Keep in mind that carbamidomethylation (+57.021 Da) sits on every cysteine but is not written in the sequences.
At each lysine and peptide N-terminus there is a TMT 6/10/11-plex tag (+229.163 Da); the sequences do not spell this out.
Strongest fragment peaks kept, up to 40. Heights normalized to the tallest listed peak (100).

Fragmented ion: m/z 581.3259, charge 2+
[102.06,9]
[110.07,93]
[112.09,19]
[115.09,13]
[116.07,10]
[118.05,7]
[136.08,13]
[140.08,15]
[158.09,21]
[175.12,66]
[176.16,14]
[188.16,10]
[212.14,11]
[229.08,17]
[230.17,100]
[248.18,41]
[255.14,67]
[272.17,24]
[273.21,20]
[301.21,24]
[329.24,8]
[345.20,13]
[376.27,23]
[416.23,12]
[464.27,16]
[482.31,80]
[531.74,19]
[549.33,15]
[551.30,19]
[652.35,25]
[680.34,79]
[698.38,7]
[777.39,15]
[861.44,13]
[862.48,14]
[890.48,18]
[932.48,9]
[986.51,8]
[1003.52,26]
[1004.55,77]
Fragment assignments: 175.12 y1, 272.17 y2, 482.31 y4, 698.38 y6, 861.44 y7, 301.21 b1, 464.27 b2, 551.30 b3, 680.34 b4, 777.39 b5, 890.48 b6, 158.09 y1-NH3, 255.14 y2-NH3, 273.21 a1, 652.35 a4, 862.48 a6, 102.06 imm. E, 112.09 imm. R-NH3, 136.08 imm. Y, 230.17 tag ion
Leading candidate: AYSEPLPR
Conf.: very high
Monoisotopic mass: 1160.6393 Da; Backbone bonds with an ion: 7 of 7; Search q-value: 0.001; Protein's organism: Nematostella vectensis

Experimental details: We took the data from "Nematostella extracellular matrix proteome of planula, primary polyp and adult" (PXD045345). Sample organism: Nematostella vectensis. The sample: material: decellularized mesoglea (extracellular matrix). Protease for the digest: trypsin. Spectra from Q Exactive.